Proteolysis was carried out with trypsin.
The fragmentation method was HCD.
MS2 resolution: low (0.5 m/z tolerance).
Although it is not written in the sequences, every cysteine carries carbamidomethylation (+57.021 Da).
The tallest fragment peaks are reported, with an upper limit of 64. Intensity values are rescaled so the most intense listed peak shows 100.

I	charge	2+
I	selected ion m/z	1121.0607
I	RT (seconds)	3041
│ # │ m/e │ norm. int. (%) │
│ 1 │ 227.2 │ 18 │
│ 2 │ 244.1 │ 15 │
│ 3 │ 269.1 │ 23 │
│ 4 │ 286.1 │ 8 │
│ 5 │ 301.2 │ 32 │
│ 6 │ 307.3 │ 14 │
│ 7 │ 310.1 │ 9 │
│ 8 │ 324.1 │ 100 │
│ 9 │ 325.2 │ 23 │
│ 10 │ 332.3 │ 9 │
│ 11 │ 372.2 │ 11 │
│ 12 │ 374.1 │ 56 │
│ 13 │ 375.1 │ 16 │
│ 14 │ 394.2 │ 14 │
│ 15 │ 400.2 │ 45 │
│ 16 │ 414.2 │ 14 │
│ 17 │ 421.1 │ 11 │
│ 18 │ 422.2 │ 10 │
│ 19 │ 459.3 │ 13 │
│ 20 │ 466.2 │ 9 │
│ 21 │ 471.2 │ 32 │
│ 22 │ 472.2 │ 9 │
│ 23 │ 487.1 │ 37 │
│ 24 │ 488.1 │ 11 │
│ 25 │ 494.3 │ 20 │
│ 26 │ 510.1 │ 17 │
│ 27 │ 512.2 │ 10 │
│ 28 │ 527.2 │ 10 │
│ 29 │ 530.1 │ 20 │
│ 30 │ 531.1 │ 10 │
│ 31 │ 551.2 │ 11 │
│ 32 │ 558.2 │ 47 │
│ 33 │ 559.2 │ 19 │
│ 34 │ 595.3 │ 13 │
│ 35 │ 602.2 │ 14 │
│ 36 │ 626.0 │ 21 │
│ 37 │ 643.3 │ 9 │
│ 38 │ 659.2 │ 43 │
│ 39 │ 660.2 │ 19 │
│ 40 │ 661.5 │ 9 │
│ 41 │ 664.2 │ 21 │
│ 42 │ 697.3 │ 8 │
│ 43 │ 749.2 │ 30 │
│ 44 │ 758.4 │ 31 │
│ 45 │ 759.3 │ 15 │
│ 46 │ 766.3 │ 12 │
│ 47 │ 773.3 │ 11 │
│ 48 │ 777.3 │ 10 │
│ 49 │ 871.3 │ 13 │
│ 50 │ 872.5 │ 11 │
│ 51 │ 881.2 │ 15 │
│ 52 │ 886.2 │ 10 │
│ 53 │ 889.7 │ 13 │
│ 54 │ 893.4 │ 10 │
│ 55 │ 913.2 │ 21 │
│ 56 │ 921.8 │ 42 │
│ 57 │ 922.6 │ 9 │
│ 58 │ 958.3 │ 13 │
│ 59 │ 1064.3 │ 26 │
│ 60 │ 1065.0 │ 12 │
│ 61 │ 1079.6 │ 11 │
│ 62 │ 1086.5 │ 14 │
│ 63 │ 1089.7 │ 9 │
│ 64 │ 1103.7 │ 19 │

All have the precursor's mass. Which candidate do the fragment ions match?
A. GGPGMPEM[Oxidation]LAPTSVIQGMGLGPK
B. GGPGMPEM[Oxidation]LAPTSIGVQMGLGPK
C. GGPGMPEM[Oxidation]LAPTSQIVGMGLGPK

Best fit: C
Matches (b and y ions) = 16 for A, 15 for B and 18 for C.

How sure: secure, 99%
What each peak is:
b5	400.2
y7	659.2
y18(2+)	921.8
y3	301.2
y5	471.2
y8	758.4
b4	269.1
y7 M+1	660.2
y2	244.1
y8 M+1	759.3
y4	414.2
y6	602.2
y11	1086.5
b8	773.3
a5	372.2
b9	886.2
y5 M+1	472.2